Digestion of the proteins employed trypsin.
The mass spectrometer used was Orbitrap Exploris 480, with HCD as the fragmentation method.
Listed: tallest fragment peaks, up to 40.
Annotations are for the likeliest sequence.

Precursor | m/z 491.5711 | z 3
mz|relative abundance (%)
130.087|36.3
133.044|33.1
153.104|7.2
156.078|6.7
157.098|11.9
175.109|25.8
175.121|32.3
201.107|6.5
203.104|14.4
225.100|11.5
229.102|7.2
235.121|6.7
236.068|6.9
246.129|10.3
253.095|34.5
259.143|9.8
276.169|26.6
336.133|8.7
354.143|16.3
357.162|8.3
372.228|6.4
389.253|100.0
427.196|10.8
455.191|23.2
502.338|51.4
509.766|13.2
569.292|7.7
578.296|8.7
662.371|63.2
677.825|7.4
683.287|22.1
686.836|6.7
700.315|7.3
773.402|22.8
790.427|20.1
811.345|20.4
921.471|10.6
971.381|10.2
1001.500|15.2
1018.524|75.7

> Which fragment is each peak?
389.253 y3 | 1018.524 y8 | 662.371 y5 | 502.338 y4 | 253.095 int(DH) | 133.044 imm. C(cam) | 175.121 y1 | 276.169 y2 | 175.109 a2 | 455.191 b4 | 773.402 y6-NH3 | 683.287 b6 | 811.345 b7 | 790.427 y6 | 354.143 int(TDH) | 1001.500 y8-NH3 | 203.104 b2 | 509.766 y8^2 | 225.100 int(DH-CO) | 427.196 a4 | 921.471 y7 | 971.381 b8 | 259.143 y2-NH3 | 578.296 y9^2 | 336.133 int(TDH-H2O) | 357.162 int(PMQ) | 569.292 y9-H2O^2 | 677.825 y11-NH3^2 | 229.102 int(PM) | 235.121 int(HP) | 201.107 int(PM-CO) | 372.228 y3-NH3

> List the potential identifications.
* TTDHPMQC[Carbamidomethyl]ILTR - firm

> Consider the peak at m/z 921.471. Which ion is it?
The signal at m/z 921.471 corresponds to y7, namely the last 7 residues (MQCILTR), charge 1+.

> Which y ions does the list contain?
y1, y2, y3, y4, y5, y6, y7, y8 and y9.